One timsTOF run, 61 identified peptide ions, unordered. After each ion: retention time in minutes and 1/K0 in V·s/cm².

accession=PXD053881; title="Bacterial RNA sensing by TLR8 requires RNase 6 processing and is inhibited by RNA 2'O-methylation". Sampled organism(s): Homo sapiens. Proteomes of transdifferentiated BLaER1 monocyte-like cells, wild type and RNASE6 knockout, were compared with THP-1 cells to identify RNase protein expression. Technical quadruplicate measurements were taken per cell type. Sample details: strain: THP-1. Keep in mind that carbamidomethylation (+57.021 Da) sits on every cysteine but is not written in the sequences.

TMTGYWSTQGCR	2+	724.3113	33.4	0.977
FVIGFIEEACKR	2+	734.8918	64.9	1.053
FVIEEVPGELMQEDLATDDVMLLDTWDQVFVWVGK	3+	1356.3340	95.4	1.211
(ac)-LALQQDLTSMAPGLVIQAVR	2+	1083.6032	91.2	1.258
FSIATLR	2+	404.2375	36.1	0.753
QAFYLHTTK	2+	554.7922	17.2	0.882
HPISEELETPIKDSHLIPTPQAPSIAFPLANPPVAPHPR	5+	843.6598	79.7	1.121
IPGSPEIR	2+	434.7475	24.3	0.781
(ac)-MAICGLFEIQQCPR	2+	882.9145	58.8	1.072
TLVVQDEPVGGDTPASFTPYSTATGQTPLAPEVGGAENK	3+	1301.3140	78.3	1.140
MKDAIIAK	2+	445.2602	8.9	0.792
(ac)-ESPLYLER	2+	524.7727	37.6	0.835
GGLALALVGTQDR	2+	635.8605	60.4	0.939
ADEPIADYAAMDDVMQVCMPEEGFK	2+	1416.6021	85.9	1.397
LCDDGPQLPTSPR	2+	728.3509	36.4	0.980
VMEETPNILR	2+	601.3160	42.9	0.912
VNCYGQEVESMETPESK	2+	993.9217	40.2	1.129
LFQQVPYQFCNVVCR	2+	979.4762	73.5	1.142
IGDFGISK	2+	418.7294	22.1	0.771
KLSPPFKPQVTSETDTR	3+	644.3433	29.0	0.863
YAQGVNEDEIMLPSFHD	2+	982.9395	75.1	1.137
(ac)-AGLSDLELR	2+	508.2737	71.3	0.857
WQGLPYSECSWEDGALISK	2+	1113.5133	78.7	1.212
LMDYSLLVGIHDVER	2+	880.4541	74.5	1.197
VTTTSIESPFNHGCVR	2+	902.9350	38.3	1.125
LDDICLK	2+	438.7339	29.7	0.789
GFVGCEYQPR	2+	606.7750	29.0	0.898
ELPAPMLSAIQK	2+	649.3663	65.4	0.930
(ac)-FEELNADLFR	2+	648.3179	86.4	0.957
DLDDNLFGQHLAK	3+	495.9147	58.4	0.798
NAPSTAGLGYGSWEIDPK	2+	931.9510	66.8	1.105
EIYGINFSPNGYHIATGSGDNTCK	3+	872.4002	67.2	0.980
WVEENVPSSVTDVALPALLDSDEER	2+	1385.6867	87.1	1.424
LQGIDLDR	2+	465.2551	34.2	0.813
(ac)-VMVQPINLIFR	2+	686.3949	92.9	0.995
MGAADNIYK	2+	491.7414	17.6	0.805
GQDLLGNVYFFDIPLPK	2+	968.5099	92.3	1.163
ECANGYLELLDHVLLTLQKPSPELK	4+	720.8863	92.4	0.961
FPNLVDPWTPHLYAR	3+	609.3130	77.5	0.872
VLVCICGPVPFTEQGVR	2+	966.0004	76.0	1.141
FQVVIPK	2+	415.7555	46.6	0.763
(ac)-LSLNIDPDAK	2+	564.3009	61.4	0.904
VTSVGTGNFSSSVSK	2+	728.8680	27.2	1.015
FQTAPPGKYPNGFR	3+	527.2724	32.3	0.828
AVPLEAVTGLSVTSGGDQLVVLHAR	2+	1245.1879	80.5	1.455
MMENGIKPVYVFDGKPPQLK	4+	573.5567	63.1	0.883
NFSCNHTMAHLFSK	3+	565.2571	33.5	0.845
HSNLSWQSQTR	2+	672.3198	12.2	0.941
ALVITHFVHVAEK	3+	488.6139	45.4	0.779
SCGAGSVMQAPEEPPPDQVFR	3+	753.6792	59.8	0.879
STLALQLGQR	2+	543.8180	41.1	0.868
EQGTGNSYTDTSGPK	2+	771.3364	9.2	1.022
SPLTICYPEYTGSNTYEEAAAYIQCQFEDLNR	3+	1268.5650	92.7	1.187
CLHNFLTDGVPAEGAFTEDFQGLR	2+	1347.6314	83.6	1.346
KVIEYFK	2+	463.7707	19.0	0.823
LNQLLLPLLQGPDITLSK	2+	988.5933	90.2	1.183
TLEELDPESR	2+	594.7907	32.7	0.898
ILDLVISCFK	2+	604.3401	79.3	0.931
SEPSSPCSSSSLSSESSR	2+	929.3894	14.9	1.082
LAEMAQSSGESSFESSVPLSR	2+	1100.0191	58.8	1.212
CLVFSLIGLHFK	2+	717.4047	84.7	1.051